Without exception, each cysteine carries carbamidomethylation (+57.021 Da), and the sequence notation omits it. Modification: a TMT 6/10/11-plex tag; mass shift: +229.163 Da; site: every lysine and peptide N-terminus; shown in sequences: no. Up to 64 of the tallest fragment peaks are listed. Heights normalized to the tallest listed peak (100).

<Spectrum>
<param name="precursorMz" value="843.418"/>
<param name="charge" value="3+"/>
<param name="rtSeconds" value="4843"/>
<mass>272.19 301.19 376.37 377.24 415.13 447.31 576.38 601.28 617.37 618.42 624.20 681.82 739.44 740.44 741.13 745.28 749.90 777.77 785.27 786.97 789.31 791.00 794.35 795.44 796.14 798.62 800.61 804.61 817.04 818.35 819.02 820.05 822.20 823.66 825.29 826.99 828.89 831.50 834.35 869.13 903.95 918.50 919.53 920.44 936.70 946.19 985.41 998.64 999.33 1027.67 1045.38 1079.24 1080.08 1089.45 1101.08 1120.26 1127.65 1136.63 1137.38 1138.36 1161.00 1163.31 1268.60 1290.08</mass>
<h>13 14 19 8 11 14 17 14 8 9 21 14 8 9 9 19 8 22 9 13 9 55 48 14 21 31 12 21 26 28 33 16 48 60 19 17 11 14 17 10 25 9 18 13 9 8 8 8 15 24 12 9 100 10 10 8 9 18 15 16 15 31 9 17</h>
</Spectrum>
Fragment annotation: 272.19 = y2, 798.62 = y12++, 624.20 = b3, 818.35 = b5, 1045.38 = b15++, 822.20 = y8-H3PO4, 749.90 = y12-H3PO4++, 1027.67 = y17-H3PO4++, 617.37 = b9-H2O++, 1080.08 = b16-H3PO4++, 1120.26 = b16-H2O++
Top hit: FSCPPNFTAKPPASES(ph)PR
Probability: 0.95
Next best: nothing close
Calculated monoisotopic mass: 2527.2336 Da
Organism: Homo sapiens

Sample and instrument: organism=Homo sapiens. The sample: strain: HEK293T; material: cells; extract: phosphopeptide enrichment (Fe-NTA); fraction: 1. Protein digestion was performed with trypsin. Spectra from Orbitrap Fusion Lumos, fragmentation method CID. Fragment tolerance: 0.5 m/z.